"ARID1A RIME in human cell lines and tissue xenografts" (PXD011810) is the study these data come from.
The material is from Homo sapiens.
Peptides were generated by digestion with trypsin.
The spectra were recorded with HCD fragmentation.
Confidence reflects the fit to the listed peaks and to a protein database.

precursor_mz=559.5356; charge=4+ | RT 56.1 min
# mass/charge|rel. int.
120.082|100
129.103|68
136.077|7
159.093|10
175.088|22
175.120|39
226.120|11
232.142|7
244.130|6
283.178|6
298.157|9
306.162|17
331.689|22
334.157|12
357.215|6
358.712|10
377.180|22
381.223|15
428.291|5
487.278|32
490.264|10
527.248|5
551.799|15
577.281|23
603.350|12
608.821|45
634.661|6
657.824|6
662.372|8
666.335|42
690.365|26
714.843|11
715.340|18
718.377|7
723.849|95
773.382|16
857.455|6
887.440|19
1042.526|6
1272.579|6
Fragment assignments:
| m/z | ion |
|---|---|
| 120.082 | imm(F) |
| 159.093 | imm(W) |
| 175.120 | y1 |
| 244.130 | int. KD |
| 306.162 | a2 |
| 334.157 | b2 |
| 357.215 | int. KDI |
| 377.180 | y3 |
| 487.278 | y8(2+) |
| 490.264 | y4 |
| 551.799 | y9(2+) |
| 577.281 | b4 |
| 603.350 | y5 |
| 608.821 | y10(2+) |
| 634.661 | y16(3+) |
| 657.824 | y11-NH3(2+) |
| 662.372 | a5 |
| 666.335 | y11(2+) |
| 690.365 | b5 |
| 714.843 | y12-H2O(2+) |
| 715.340 | y12-NH3(2+) |
| 718.377 | y6 |
| 723.849 | y12(2+) |
| 773.382 | y13(2+) |
| 857.455 | y7-NH3 |
| 887.440 | y15(2+) |
Peptide: FWKDIVDDNEVRDLISDR [high, 99%]
PTMs: none | Elemental formula: C98H151N27O33 | Theoretical neutral mass: 2234.0968 Da | Error: +7.4 ppm | Intensity explained: 75% | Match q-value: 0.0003 | Taxon: Homo sapiens | Measured neutral mass: 2234.113 Da | Order not fixed by the main ion series: F1-W2, V11-R12, S16-D17